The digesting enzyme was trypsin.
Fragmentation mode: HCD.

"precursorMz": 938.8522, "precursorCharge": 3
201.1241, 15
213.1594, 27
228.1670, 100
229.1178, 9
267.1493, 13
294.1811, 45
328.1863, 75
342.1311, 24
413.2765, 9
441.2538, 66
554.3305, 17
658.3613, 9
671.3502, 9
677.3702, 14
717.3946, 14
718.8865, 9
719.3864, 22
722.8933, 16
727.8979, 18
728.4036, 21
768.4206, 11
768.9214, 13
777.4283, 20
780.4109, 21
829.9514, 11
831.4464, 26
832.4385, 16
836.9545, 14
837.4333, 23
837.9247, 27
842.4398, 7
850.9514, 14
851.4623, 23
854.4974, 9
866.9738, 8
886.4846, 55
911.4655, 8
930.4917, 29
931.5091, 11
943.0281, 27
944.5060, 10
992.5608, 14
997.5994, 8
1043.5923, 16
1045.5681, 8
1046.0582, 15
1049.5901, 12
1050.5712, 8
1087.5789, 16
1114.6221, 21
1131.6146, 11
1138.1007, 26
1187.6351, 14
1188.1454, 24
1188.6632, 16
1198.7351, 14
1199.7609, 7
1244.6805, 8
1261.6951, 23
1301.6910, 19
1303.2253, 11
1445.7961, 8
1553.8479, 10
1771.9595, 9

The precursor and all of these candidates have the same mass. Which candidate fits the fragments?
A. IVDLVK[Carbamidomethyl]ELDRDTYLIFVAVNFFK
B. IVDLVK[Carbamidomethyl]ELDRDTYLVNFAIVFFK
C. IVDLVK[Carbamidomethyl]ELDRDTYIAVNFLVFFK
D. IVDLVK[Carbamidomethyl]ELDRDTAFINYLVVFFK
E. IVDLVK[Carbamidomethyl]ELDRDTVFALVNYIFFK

Answer: E
Matched b and y ions per candidate: 12 for A, 13 for B, 12 for C, 13 for D and 27 for E.

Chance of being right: 85%
Peak labels: 201.1241 int TV, 213.1594 b2+, 229.1178 int DL, 294.1811 y2+, 328.1863 b3+, 441.2538 y3+, 554.3305 y4+, 677.3702 b11++, 717.3946 y5+, 718.8865 b12-H2O++, 719.3864 b12-NH3++, 722.8933 y12-NH3++, 727.8979 b12++, 728.4036 b12++ iso1, 768.4206 b13-H2O++, 768.9214 b13-NH3++, 777.4283 b13++, 780.4109 y13-NH3++, 831.4464 y6+, 842.4398 b14-NH3++, 850.9514 b14++, 854.4974 b7+, 866.9738 y14++, 886.4846 b15++, 930.4917 y7+, 943.0281 b16++, 992.5608 b17++, 1043.5923 y8+, 1045.5681 y17++, 1049.5901 b18++, 1114.6221 y9+, 1138.1007 y18++, 1187.6351 b20++, 1188.1454 b20++ iso1, 1244.6805 y10-NH3+, 1261.6951 y10+, 1301.6910 y21++, 1553.8479 b13+, 1771.9595 b15+